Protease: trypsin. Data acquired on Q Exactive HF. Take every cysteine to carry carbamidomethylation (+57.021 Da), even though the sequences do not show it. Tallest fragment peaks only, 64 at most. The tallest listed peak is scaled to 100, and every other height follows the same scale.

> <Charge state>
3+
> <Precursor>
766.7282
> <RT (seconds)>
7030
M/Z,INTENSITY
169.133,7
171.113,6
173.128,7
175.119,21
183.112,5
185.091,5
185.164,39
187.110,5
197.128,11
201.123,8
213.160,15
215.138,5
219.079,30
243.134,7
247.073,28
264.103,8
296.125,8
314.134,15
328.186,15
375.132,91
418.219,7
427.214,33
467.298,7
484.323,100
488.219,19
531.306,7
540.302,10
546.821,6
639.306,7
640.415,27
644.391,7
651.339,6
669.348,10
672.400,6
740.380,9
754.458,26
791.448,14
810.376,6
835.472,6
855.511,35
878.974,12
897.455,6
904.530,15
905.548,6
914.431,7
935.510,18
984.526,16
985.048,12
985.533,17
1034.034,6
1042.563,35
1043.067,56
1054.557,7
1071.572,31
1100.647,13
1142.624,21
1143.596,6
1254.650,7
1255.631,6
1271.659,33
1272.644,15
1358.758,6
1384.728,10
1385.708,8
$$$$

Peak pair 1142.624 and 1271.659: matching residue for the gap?
Observed difference: 129.035. Matching residue: glutamate (E). Residue mass: 129.043.

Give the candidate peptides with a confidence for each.
DMQIPSELIEASETNGVPVLR
Posterior probability: 99%

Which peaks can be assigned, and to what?
169.133 is internal VP-28, 175.119 is y1, 185.091 is internal PS, 185.164 is internal VL-28, 197.128 is internal VP, 213.160 is internal VL, 215.138 is internal EL-28, 219.079 is a2, 243.134 is internal EL, 247.073 is b2, 296.125 is internal PSE-18, 314.134 is internal PSE, 375.132 is b3, 467.298 is y4-17, 484.323 is y4, 488.219 is b4, 540.302 is internal PSELI, 640.415 is y6, 669.348 is internal PSELIE, 754.458 is y7, 855.511 is y8, 897.455 is y17-17^2, 914.431 is b8, 1054.557 is y10-17, 1071.572 is y10, 1142.624 is y11, 1254.650 is y12-17, 1271.659 is y12, 1384.728 is y13

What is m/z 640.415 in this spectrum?
m/z 640.415 is y6: the last 6 residues (GVPVLR), charge 1+.